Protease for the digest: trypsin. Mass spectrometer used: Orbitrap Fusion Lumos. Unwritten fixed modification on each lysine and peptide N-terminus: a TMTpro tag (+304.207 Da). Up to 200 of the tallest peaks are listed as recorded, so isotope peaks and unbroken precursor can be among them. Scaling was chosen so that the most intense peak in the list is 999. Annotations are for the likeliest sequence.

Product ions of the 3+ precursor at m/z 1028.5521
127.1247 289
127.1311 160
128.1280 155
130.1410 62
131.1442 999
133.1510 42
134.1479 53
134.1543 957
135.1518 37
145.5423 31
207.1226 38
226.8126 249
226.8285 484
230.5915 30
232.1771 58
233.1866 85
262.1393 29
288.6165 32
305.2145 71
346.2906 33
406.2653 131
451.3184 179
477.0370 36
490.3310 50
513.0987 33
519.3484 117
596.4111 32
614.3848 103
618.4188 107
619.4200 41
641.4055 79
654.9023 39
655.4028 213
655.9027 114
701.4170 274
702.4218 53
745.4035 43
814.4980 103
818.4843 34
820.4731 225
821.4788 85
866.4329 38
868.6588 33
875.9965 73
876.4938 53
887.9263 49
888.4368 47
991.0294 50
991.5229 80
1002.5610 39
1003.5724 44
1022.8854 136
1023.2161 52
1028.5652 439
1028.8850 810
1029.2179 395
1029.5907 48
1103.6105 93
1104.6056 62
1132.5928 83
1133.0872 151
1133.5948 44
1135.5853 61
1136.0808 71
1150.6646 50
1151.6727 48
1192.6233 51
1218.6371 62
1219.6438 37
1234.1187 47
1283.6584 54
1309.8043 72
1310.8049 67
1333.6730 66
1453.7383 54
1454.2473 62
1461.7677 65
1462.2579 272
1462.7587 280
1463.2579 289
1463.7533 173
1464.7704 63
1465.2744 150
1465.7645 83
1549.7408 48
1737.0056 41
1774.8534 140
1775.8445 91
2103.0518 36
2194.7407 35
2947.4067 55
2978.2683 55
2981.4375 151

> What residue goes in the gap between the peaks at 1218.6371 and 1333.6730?
A gap of 115.0359 fits asparagine (N) with deamidation, residue mass 115.0269.

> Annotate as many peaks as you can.
tag reporter 127.1247 | tag reporter 127.1311 | tag reporter 128.1280 | tag reporter 130.1410 | tag reporter 131.1442 | tag reporter 133.1510 | tag reporter 134.1479 | tag reporter 134.1543 | tag reporter 135.1518 | tag ion 305.2145 | b1 406.2653 | y1 451.3184 | internal GK 490.3310 | b2 519.3484 | y2 614.3848 | b3 618.4188 | b3 isotope 619.4200 | b7 2+ 655.4028 | b7 2+ isotope 655.9027 | y3 701.4170 | y3 isotope 702.4218 | y4 814.4980 | b10 2+ 818.4843 | b5 820.4731 | b5 isotope 821.4788 | b11 2+ 875.9965 | b11 2+ isotope 876.4938 | y13 2+ 887.9263 | b13 2+ 991.0294 | b13 2+ isotope 991.5229 | y6 1002.5610 | y6 isotope 1003.5724 | precursor-NH3 3+ 1022.8854 | precursor-NH3 3+ isotope 1023.2161 | y7 1103.6105 | y7 isotope 1104.6056 | y15 2+ 1132.5928 | y15 2+ isotope 1133.0872 | y15 2+ 2nd isotope 1133.5948 | b16 2+ 1135.5853 | b16 2+ isotope 1136.0808 | y8 1218.6371 | y8 isotope 1219.6438 | b7 1309.8043 | b7 isotope 1310.8049 | y9 1333.6730 | y11 1549.7408 | y13 1774.8534 | y13 isotope 1775.8445

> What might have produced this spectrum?
1. TIVSDGKPQTDN[+0.9840]DTGMISYK (0.99)

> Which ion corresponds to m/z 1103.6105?
m/z 1103.6105: y7, the last 7 residues (TGMISYK), charge 1+.

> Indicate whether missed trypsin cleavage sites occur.
No missed sites.

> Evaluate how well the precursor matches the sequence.
Against the calculated m/z of 1028.5511, the error is +1.0 ppm.